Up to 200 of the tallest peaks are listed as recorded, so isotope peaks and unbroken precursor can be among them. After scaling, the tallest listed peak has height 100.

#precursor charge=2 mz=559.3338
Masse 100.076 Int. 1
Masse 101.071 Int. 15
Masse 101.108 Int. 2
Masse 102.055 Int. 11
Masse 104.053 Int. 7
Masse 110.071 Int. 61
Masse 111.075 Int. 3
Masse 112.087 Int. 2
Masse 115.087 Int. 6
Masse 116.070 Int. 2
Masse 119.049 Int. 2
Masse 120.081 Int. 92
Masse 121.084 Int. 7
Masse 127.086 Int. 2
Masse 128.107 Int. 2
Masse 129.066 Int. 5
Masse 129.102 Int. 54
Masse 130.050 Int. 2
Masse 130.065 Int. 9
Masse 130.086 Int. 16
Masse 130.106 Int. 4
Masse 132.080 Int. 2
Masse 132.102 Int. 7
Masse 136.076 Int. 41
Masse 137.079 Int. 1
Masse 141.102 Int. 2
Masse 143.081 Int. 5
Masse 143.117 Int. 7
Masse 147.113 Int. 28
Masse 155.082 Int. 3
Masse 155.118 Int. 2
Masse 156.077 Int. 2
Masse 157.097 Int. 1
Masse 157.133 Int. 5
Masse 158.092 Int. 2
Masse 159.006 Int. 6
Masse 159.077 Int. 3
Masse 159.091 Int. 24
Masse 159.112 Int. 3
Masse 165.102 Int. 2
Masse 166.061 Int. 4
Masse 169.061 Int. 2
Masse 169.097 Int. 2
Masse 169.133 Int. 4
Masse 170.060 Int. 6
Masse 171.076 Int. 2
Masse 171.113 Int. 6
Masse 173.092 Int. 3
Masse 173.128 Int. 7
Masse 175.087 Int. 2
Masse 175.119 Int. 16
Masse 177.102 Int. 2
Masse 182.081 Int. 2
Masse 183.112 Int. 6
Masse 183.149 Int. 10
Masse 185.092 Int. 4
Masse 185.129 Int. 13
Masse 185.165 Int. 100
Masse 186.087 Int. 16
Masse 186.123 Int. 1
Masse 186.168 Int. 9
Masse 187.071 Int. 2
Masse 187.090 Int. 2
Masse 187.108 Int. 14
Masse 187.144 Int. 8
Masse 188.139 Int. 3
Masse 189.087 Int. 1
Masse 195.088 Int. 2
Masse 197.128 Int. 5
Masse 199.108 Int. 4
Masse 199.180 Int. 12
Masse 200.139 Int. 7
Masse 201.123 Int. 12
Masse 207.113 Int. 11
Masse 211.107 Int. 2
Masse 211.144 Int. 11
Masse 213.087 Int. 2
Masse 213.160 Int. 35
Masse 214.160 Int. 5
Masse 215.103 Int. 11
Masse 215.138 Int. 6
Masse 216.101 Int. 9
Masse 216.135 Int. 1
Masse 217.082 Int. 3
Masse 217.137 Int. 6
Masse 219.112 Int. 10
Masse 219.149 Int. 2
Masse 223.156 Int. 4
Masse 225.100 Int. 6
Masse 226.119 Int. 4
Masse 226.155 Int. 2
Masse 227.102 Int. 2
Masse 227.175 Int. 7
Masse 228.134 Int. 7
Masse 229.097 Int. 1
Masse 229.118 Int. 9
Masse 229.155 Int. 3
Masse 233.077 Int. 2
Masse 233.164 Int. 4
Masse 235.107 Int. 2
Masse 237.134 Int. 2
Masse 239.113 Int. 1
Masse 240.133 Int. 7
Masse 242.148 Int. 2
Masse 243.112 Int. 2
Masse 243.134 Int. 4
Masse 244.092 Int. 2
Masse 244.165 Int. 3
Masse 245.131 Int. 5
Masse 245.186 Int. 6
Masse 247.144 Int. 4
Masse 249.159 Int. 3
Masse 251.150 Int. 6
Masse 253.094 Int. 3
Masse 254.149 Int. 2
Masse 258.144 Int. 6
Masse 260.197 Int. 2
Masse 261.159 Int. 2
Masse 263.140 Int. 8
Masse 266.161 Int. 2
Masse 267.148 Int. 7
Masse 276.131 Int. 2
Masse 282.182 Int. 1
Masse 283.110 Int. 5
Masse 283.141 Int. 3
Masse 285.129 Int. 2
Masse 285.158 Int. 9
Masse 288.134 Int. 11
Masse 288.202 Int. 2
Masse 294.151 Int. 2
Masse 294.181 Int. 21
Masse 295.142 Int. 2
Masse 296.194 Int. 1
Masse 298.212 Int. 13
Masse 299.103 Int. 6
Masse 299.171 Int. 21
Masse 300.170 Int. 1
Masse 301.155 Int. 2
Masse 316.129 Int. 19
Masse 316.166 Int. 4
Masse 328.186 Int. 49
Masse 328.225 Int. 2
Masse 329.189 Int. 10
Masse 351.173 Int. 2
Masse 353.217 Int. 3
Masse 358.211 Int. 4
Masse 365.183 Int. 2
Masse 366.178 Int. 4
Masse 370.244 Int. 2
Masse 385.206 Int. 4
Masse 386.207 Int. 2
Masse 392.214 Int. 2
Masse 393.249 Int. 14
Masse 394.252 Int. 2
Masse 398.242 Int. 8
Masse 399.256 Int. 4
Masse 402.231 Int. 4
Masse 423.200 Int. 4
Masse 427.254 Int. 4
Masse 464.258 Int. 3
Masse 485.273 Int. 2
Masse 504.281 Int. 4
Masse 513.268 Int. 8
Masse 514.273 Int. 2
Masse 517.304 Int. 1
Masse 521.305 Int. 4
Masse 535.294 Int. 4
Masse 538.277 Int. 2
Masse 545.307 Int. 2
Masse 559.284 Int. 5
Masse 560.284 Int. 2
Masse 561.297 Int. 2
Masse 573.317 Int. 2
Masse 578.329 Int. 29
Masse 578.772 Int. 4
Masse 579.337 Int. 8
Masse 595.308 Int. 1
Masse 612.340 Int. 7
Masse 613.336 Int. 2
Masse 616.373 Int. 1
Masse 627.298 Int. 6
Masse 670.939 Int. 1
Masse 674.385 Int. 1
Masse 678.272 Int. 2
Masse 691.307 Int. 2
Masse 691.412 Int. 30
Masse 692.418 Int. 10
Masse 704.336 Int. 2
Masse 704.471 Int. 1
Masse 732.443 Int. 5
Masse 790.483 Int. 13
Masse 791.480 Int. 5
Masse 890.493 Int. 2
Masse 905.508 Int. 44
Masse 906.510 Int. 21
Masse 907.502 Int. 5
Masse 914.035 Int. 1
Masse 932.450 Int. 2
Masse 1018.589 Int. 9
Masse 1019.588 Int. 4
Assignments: y1 = 147.113, y2 = 294.181, y3 = 393.249, y4 = 521.305, y5 = 578.329, y6 = 691.412, y7 = 790.483, y8 = 905.508, y9 = 1018.589, b2 = 213.160, b3 = 328.186, b4 = 427.254, y1-18 = 129.102, y1-17 = 130.086, y4-17 = 504.281, y5-17 = 561.297, y6-17 = 674.385, a2 = 185.165, a4 = 399.256, internal-LGQ = 299.171, internal-DVLG = 385.206, internal-VLGQ = 398.242, imm(Q) = 101.071, imm(K) = 101.108, imm(F) = 120.081, imm(F)+i = 121.084, a2+i = 186.168, b3+i = 329.189, internal-DVLG+i = 386.207, y3+i = 394.252, y5+i = 579.337, y6+i = 692.418, y7+i = 791.480, y8+i = 906.510, y9+i = 1019.588
Top hit: VLDVLGQVFK (prob. 99%)
Modified residues: none; Formula: C53H88N12O14; Monoisotopic mass: 1116.6543 Da; Mass error: -1.1 ppm; Matched intensity: 45%; Bonds covered: 9 of 9; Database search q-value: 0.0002; Protein: Nuclear pore complex protein Nup133 (Nup133, Q9VCW3); Position in protein: 779-788; Species: Drosophila melanogaster; Neutral mass: 1116.653 Da; Residues the ladder does not order: none

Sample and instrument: Organism of origin: Drosophila melanogaster. For digestion, trypsin was used. Data were collected with HCD fragmentation on Q Exactive.